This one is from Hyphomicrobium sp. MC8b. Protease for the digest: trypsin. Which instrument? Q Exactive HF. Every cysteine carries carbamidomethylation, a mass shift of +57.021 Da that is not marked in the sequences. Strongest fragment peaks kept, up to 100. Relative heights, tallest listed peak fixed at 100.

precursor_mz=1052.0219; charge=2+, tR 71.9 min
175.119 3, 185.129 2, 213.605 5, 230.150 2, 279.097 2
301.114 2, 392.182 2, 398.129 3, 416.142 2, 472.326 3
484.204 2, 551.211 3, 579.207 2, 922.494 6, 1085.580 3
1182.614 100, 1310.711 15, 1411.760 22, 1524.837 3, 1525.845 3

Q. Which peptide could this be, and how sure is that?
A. AGGDDYLTKPYAYSELLAR
Confidence: very high, 99%

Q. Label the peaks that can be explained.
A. y1 (175.119), y4 (472.326), y8 (922.494), y10 (1182.614), y11 (1310.711), y12 (1411.760), y13 (1524.837), b4 (301.114), b5 (416.142), b6 (579.207), b5-H2O (398.129), a6 (551.211), int. LA (185.129), int. TK (230.150), int. DY (279.097), int. DYL (392.182), y13 isotope (1525.845)

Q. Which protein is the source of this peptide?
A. Two component transcriptional regulator, winged helix family (SAMN04488557_4198, A0A1I7NWZ6, Hyphomicrobium facile), residues 129 to 147 (shared; other genes: 1).